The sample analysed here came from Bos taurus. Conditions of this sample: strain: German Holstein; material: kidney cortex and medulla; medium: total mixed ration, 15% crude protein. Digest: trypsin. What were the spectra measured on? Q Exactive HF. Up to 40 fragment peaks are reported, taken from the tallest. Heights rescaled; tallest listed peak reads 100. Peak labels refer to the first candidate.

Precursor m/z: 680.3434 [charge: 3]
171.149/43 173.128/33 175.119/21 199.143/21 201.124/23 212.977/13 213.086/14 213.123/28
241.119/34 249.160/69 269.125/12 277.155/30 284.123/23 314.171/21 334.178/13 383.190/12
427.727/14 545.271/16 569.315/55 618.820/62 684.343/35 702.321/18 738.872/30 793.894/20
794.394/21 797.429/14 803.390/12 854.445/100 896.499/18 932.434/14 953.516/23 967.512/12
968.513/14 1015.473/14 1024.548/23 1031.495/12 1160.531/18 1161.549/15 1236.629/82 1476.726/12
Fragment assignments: y1 +R = 175.119, y5 = 569.315, y6 +D = 684.343, y7 +L = 797.429, y8 +G = 854.445, y8++ = 427.727, y9 +V = 953.516, y10 +A = 1024.548, y12 +PD = 1236.629, y12++ = 618.820, y14 +PE[Methyl] = 1476.726, y14++ = 738.872, b2 +YL = 277.155, b3 +G = 334.178, b7 = 803.390, b9 +PD = 1015.473, y15-H2O++ = 793.894, y15-NH3++ = 794.394, b5-H2O = 545.271, a2 = 249.160, internal PD = 213.086, internal PE[Methyl]-CO = 213.123, internal PE[Methyl] = 241.119, internal PDA = 284.123, internal PDAV = 383.190
Peptide call: YLGTQPE[Methyl]PDAVGLDSGHIR (prob. 90%)
Calculated mass: 2038.0120 Da; Mass error: -1.8 ppm; Intensity explained: 73%; Backbone bonds with an ion: 11 of 18; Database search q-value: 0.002; Protein: Thiosulfate sulfurtransferase (TST, P00586); Position in protein: 188-206; Measured neutral mass: 2038.008 Da